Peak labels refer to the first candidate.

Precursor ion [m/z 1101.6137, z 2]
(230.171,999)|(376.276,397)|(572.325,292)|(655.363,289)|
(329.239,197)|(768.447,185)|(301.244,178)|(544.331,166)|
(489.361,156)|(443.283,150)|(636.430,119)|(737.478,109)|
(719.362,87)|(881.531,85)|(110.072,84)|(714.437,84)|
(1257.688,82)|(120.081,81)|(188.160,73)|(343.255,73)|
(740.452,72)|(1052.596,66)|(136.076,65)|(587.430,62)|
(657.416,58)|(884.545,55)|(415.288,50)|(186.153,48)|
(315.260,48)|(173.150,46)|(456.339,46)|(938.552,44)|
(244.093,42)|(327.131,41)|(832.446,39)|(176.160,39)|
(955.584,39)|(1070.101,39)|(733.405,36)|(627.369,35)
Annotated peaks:
y1 +K[TMT6plex]	376.276
y2 +L	489.361
y3 +F	636.430
y4 +T	737.478
y5 +F	884.545
y6 +A	955.584
y10	1257.688
b1 +[TMT6plex]-V	329.239
b2 +N	443.283
b3 +E	572.325
b4 +M[Oxidation]	719.362
b5 +I	832.446
y6-NH3	938.552
b4-CH4SO	655.363
b5-CH4SO	768.447
b6-CH4SO	881.531
b9-CH4SO	1052.596
a1	301.244
a2	415.288
a3	544.331
int. NE	244.093
immonium F	120.081
whole tag	230.171
Assignment: [TMT6plex]-VNEM[Oxidation]IIGGGMAFTFLK[TMT6plex]
Conf.: very high, 99%
Calculated mass: 2201.1994 Da
Precursor error: +6.1 ppm
Share of listed intensity explained: 80%
Bonds covered: 12 of 15
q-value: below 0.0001
Source protein: Phosphoglycerate kinase 1 (Pgk1, P09411)
Observed mass: 2201.213 Da
Order taken from the database: G7-M10

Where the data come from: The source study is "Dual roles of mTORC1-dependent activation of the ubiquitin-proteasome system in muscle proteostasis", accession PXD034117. The biological source of the sample is Mus musculus. Sample conditions: material: skeletal muscle. Cleaved with trypsin. Mass spectrometer: Q Exactive HF.